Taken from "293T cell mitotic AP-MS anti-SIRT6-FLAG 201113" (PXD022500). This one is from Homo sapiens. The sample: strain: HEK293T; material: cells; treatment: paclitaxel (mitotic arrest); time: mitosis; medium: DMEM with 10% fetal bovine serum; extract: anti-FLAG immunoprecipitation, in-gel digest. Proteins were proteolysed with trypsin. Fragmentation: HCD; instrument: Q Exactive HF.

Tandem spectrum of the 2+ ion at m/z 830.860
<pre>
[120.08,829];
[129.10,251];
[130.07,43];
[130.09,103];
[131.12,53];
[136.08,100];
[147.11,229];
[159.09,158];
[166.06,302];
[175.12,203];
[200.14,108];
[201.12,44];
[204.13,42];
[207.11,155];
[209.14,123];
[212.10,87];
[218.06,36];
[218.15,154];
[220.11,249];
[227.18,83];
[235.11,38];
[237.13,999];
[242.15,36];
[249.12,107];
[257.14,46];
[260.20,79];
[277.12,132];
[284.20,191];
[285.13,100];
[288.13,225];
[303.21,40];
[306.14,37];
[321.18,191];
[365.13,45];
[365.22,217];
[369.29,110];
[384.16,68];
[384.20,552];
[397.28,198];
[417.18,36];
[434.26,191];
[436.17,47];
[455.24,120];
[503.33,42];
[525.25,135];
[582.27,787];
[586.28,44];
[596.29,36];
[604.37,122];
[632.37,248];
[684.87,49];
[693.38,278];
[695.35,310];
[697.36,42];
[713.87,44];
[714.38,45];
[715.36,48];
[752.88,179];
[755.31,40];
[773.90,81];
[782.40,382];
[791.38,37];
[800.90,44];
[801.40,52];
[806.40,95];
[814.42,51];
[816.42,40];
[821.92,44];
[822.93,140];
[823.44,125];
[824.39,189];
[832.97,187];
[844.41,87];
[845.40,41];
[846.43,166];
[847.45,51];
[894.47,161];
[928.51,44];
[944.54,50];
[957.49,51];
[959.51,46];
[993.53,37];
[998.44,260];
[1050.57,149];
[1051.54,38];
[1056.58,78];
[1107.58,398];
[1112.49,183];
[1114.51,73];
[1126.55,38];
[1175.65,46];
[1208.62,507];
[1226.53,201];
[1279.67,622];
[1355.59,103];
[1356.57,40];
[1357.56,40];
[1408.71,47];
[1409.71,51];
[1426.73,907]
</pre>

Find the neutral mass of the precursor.
It is 1659.705 Da, since (m/z − 1.00728) × 2 gives that value.

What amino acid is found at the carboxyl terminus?
That is lysine (K).

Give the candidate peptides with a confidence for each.
ASFENNC[Propionamide]EIGC[Carbamidomethyl]FAK [strong, 90%]

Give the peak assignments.
120.08 (imm. F); 129.10 (y1-H2O); 130.09 (y1-NH3); 147.11 (y1); 200.14 (y2-H2O); 201.12 (y2-NH3); 218.15 (y2); 288.13 (b3-H2O); 306.14 (b3); 365.13 (int GC[Carbamidomethyl]F); 365.22 (y3); 417.18 (b4-H2O); 436.17 (int GC[Carbamidomethyl]FA); 525.25 (y4); 582.27 (y5); 695.35 (y6); 824.39 (y7); 998.44 (y8); 1112.49 (y9); 1226.53 (y10)